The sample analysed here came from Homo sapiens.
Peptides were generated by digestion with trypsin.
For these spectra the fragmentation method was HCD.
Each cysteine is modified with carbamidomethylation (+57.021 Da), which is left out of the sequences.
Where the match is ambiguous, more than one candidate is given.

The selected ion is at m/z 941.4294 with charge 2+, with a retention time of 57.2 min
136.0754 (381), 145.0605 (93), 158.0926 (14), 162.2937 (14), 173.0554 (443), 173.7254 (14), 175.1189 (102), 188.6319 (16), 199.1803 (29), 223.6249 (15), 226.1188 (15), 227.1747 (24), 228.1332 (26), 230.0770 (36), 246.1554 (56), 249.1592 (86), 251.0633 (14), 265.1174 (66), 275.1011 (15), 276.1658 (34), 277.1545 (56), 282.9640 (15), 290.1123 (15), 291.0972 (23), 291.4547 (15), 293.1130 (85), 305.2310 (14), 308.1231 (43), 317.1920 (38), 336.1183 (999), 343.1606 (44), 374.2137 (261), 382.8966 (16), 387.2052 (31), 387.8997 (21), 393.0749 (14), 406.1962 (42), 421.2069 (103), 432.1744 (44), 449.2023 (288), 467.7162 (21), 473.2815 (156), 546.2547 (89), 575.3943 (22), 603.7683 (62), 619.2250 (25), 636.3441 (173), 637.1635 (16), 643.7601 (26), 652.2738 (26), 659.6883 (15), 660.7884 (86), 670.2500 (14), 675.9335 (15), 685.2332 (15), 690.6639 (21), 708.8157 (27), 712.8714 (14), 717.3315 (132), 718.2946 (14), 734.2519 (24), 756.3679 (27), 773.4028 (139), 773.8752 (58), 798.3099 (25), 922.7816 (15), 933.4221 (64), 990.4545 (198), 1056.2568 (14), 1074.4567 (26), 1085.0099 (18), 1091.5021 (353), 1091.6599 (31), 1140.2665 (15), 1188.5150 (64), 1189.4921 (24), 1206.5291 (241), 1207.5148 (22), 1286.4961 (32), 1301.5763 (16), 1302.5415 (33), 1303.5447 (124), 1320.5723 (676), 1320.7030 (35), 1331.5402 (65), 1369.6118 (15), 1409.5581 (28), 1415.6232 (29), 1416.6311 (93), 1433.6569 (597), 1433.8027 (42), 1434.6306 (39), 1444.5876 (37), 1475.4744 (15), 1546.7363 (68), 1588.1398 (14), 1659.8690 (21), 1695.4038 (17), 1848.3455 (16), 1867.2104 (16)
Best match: [Carbamyl]-EYILNDTGCHYVGAAR
Confidence: firm
Mods: carbamylation on the N-terminus
Theoretical neutral mass: 1880.8475 Da
Bonds covered: 14 of 15
Source protein: Protein-glutamine gamma-glutamyltransferase 4 (TGM4, P49221)
Protein positions: 157-172
Protein's organism: Homo sapiens
Peak assignments: immonium Y = 136.08; a1 = 145.06; y1-NH3 = 158.09; b1 = 173.06; y1 = 175.12; int(IL-CO) = 199.18; int(IL) = 227.17; int(LN) = 228.13; int(ND) = 230.08; y2 = 246.16; int(YI-CO) = 249.16; int(YI) = 277.15; a2 = 308.12; y3 = 317.19; b2 = 336.12; int(LND) = 343.16; y4 = 374.21; a3 = 421.21; b3 = 449.20; y5 = 473.28; y10 2+ = 546.25; y11 2+ = 603.77; y6 = 636.34; y12-NH3 2+ = 652.27; y12 2+ = 660.79; y13-NH3 2+ = 708.82; y13 2+ = 717.33; y7 = 773.40; y14 2+ = 773.88; y9 = 990.45; y10 = 1091.50; y11-H2O = 1188.52; y11-NH3 = 1189.49; y11 = 1206.53; y12-NH3 = 1303.54; y12 = 1320.57; y13-NH3 = 1416.63; y13 = 1433.66; y14 = 1546.74